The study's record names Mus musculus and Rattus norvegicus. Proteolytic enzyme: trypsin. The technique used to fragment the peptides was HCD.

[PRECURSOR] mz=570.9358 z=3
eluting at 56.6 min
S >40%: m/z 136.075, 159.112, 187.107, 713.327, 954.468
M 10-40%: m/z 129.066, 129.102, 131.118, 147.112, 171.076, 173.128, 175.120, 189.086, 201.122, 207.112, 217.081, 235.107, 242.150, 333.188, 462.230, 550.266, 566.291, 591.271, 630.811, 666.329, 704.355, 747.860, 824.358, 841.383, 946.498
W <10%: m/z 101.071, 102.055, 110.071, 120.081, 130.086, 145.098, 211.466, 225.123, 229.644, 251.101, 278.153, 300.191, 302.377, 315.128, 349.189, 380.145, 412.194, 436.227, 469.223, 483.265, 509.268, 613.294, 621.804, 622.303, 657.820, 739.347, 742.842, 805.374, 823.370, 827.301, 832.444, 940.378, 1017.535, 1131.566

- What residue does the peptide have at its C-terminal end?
  Arginine (R).

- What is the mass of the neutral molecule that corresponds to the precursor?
  1709.786 Da = 3 × (m/z − 1.00728).

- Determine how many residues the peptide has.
  Length: 15 residues.

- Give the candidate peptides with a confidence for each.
    TDYAENANKLEESAR - 0.99

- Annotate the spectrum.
  175.120 y1 +R; 333.188 y3 +SA; 462.230 y4 +E; 591.271 y5 +E; 704.355 y6 +L; 832.444 y7 +K; 946.498 y8 +N; 1017.535 y9 +A; 509.268 y9(2+); 1131.566 y10 +N; 566.291 y10(2+); 630.811 y11(2+) +E; 666.329 y12(2+) +A; 747.860 y13(2+) +Y; 805.374 y14(2+) +D; 217.081 b2 +TD; 380.145 b3 +Y; 621.804 y11-H2O(2+); 622.303 y11-NH3(2+); 657.820 y12-NH3(2+); 739.347 y13-NH3(2+); 189.086 a2; 315.128 int AEN; 102.055 imm(E); 136.075 imm(Y)
Further peaks fit a co-eluting peptide: SVLQYNSAMK (2+), giving 147.112 y1; 187.107 b2; 278.153 y2; 300.191 b3; 349.189 y3; 436.227 y4; 550.266 y5; 713.327 y6; 841.383 y7; 954.468 y8